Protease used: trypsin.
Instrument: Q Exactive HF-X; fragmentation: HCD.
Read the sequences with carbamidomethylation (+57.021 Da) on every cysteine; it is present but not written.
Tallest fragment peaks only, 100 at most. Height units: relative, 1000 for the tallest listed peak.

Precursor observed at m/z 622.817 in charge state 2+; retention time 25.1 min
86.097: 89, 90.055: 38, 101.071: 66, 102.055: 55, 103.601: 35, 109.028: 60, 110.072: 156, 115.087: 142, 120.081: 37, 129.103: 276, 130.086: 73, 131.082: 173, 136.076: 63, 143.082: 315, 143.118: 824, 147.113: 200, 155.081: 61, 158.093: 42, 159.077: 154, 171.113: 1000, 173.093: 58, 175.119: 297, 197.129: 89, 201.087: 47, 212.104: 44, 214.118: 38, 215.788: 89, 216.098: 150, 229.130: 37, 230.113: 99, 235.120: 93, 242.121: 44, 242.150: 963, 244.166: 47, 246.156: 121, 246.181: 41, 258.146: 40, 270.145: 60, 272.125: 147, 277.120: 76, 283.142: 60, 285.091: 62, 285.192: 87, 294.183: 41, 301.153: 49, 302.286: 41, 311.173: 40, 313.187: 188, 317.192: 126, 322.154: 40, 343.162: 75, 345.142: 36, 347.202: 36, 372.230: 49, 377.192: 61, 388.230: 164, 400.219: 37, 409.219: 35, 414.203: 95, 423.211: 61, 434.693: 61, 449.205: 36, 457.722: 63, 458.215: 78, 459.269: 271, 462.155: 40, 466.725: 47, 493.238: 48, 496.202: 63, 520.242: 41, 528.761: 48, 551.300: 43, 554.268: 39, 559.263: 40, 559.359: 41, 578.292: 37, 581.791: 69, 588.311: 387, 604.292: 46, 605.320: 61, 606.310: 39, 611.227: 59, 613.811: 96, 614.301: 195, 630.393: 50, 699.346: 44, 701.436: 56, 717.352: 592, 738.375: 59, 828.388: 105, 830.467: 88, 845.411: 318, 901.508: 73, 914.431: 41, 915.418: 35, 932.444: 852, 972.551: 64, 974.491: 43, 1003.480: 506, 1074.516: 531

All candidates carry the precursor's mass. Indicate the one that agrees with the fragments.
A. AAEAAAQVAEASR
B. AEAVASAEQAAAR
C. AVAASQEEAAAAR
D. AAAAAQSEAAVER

AVAASQEEAAAAR, candidate C.

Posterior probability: 99%
Peak labels: 171.113 -> b2, 242.150 -> b3, 932.444 -> y9, 143.118 -> a2, 717.352 -> y7, 1074.516 -> y11, 1003.480 -> y10, 588.311 -> y6, 845.411 -> y8, 143.082 -> AA internal, 175.119 -> y1, 459.269 -> y5, 614.301 -> p-NH3 2+, 313.187 -> b4, 131.082 -> AS-CO internal, 388.230 -> y4, 159.077 -> AS internal, 216.098 -> SQ internal, 272.125 -> EAA internal, 115.087 -> AA-CO internal, 317.192 -> y3, 246.156 -> y2, 828.388 -> y8-NH3, 230.113 -> AAS internal, 613.811 -> p-H2O 2+, 414.203 -> y8-H2O 2+, 285.192 -> a4, 458.215 -> y9-NH3 2+, 343.162 -> EAAA internal, 101.071 -> immonium Q, 457.722 -> y9-H2O 2+, 423.211 -> y8 2+, 173.093 -> EA-CO internal, 102.055 -> immonium E, 493.238 -> y10-H2O 2+, 528.761 -> y11-H2O 2+, 466.725 -> y9 2+, 201.087 -> EA internal, 212.104 -> AAS-H2O internal, 699.346 -> y7-H2O, 158.093 -> y1-NH3, 914.431 -> y9-H2O, 214.118 -> AAA internal, 229.130 -> y2-NH3, 578.292 -> y12-H2O 2+, 400.219 -> b5, 345.142 -> SQE internal, 915.418 -> y9-NH3